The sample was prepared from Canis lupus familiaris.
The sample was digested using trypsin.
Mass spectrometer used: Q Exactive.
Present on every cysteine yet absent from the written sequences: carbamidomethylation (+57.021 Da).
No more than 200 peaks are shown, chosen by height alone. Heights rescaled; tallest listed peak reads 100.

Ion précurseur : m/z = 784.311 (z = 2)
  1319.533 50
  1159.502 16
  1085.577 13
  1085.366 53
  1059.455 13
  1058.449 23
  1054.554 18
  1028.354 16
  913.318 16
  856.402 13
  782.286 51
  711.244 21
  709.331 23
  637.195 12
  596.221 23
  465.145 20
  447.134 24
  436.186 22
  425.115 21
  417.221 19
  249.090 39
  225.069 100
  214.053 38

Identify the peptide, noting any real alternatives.
TM[+15.9949]CTSDFYEGQGR, probability 99%

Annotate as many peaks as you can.
1319.53 -> y11; 249.09 -> b2; 1058.45 -> y9; 709.33 -> y6; 417.22 -> y4; 1159.50 -> y10; 856.40 -> y7; 1059.46 -> y9 iso1